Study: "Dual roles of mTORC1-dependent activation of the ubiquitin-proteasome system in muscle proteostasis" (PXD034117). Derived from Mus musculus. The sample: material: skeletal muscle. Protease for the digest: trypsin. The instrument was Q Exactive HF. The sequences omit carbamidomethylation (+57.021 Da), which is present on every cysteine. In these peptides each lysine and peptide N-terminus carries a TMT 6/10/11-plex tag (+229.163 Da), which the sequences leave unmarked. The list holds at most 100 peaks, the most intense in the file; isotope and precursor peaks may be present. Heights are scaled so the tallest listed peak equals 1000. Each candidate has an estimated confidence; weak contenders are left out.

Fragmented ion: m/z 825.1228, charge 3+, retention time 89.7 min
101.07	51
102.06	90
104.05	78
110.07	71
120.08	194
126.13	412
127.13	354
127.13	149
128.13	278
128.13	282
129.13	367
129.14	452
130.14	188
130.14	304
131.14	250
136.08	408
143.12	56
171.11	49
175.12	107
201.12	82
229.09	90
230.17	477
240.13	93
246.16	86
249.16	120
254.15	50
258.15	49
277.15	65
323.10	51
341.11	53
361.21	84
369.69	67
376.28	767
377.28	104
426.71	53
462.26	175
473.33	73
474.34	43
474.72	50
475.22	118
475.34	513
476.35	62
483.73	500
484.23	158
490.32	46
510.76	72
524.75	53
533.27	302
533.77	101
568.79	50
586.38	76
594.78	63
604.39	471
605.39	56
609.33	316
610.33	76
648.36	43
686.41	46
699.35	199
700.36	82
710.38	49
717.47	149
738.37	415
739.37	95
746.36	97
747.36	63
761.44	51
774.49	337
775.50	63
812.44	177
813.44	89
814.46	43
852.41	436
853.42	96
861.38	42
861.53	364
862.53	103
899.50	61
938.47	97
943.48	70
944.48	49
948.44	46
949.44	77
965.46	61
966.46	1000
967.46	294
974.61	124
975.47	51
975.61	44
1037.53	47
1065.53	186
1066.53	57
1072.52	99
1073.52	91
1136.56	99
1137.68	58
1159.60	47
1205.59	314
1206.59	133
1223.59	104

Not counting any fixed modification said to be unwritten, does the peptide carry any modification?
None to report.

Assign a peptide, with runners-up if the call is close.
MTFENNVASLYLSGIEVK, firm, 99%

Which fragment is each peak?
102.06 = immonium E, 104.05 = immonium M, 120.08 = immonium F, 126.13 = reporter ion, 127.13 = reporter ion, 127.13 = reporter ion, 128.13 = reporter ion, 128.13 = reporter ion, 129.13 = reporter ion, 129.14 = reporter ion, 130.14 = reporter ion, 130.14 = reporter ion, 131.14 = reporter ion, 136.08 = immonium Y, 143.12 = internal VA-CO, 171.11 = internal VA, 201.12 = internal SL, 229.09 = internal NN, 230.17 = tag ion, 240.13 = internal VAS-H2O, 249.16 = internal LY-CO, 258.15 = internal VAS, 277.15 = internal LY, 361.21 = b1, 376.28 = y1, 377.28 = y1+i, 462.26 = b2, 475.34 = y2, 476.35 = y2+i, 586.38 = y3-H2O, 604.39 = y3, 605.39 = y3+i, 609.33 = b3, 610.33 = b3+i, 710.38 = a4, 717.47 = y4, 738.37 = b4, 739.37 = b4+i, 774.49 = y5, 775.50 = y5+i, 852.41 = b5, 853.42 = b5+i, 861.53 = y6, 862.53 = y6+i, 938.47 = a6, 948.44 = b6-H2O, 949.44 = b6-NH3, 966.46 = b6, 967.46 = b6+i, 974.61 = y7, 975.61 = y7+i, 1037.53 = a7, 1065.53 = b7, 1066.53 = b7+i, 1136.56 = b8, 1137.68 = y8, 1205.59 = b9-H2O, 1206.59 = b9-H2O+i, 1223.59 = b9

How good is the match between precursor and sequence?
m/z calculated: 825.1186. Resulting error: +5.1 ppm.

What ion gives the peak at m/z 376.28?
Peak at m/z 376.28, assigned y1: the last residue (K), charge 1+.

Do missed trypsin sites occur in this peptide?
It has none.

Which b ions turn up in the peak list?
b1, b2, b3, b4, b5, b6, b7, b8 and b9.